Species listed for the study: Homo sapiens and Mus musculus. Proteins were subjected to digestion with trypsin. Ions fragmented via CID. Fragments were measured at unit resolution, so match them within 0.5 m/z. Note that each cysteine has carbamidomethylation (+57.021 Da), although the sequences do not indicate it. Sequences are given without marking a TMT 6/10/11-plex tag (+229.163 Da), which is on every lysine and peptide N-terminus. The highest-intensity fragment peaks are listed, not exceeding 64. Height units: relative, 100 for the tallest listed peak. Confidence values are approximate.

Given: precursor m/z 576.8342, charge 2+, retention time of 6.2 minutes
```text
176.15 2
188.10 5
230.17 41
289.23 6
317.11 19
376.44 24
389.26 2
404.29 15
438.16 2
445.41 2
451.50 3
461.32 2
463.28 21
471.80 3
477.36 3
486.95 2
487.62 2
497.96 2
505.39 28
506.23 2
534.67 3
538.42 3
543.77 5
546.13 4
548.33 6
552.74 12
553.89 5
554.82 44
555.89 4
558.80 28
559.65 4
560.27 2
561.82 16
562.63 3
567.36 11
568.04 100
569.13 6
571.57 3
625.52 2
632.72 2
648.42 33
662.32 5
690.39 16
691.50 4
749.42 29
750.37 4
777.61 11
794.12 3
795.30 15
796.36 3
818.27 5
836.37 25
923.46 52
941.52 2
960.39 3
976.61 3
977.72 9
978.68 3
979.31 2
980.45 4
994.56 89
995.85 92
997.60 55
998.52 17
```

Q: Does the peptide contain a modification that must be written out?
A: None.

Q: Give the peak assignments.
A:
| m/z | ion |
|---|---|
| 376.44 | y1 |
| 463.28 | y2 |
| 648.42 | y4 |
| 749.42 | y5 |
| 836.37 | y6 |
| 317.11 | b1 |
| 404.29 | b2 |
| 505.39 | b3 |
| 690.39 | b5 |
| 777.61 | b6 |
| 445.41 | y2-H2O |
| 289.23 | a1 |
| 477.36 | a3 |
| 548.33 | a4 |
| 568.04 | precursor-H2O 2+ |
| 506.23 | b3 M+1 |
| 691.50 | b5 M+1 |
| 750.37 | y5 M+1 |

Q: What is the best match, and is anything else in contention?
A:
1. SSTANSK | 0.90

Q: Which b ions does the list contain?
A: b1, b2, b3, b5 and b6.